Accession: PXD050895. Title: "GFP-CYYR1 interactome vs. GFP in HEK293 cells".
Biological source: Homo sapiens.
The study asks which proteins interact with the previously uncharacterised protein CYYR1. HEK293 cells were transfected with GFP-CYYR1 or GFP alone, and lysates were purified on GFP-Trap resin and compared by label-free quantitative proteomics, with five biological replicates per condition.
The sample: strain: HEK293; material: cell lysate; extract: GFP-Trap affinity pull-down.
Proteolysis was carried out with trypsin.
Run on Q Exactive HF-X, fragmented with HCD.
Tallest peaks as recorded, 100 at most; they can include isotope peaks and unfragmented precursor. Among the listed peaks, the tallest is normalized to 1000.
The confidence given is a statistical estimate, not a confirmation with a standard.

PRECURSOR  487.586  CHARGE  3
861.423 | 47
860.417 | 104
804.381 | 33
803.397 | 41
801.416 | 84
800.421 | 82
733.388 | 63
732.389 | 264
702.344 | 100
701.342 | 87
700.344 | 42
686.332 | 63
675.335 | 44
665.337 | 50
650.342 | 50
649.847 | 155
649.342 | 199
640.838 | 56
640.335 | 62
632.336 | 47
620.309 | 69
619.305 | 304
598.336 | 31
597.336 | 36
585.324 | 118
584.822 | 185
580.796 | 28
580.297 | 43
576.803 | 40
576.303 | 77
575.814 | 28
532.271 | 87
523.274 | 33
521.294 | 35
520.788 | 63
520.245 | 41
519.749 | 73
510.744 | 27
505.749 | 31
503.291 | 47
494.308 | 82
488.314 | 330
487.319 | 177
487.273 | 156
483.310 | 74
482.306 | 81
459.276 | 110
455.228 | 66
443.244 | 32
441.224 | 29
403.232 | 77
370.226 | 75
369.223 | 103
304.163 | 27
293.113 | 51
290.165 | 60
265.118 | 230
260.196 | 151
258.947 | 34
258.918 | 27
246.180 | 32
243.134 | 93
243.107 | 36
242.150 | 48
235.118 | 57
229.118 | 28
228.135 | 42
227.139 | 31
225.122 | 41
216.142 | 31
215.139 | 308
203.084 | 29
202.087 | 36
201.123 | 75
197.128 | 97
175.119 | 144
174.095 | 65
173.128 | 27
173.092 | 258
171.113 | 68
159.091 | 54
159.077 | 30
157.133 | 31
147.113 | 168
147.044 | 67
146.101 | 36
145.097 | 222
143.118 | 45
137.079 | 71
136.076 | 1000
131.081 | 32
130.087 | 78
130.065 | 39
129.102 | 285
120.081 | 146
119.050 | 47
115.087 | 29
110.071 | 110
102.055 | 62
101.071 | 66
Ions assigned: 147.113 is y1 +K; 260.196 is y2 +L; 494.308 is y4 +PH; 520.788 is y8++; 584.822 is y9++ +Q; 649.342 is y10++ +E; 293.113 is b2 +YE; 129.102 is y1-H2O; 130.087 is y1-NH3; 576.303 is y9-NH3++; 640.335 is y10-H2O++; 265.118 is a2; 101.071 is immonium Q; 102.055 is immonium E; 110.071 is immonium H; 120.081 is immonium F; 136.076 is immonium Y; 159.091 is immonium W; 137.079 is immonium Y iso1; 521.294 is y8++ iso1; 576.803 is y9-NH3++ iso1; 585.324 is y9++ iso1; 640.838 is y10-H2O++ iso1; 649.847 is y10++ iso1
Putative peptide: YEQGRFWPHLK (99%)
Modified residues: none
Elemental formula: C70H97N19O16
Monoisotopic mass: 1459.7361 Da
Bonds covered: 6 of 10
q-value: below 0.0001
Protein: Protein deacetylase HDAC6 (HDAC6, Q9UBN7)
Residues: 278-288
Protein's organism: Homo sapiens
Neutral mass: 1459.736 Da
Order not fixed by the main ion series: G4-W7, P8-H9
Further peaks fit a co-eluting peptide: TAVCDIPPR [z=2] - 173.092 is b2; 175.119 is y1; 369.223 is y3; 482.306 is y4; 597.336 is y5; 700.344 is y6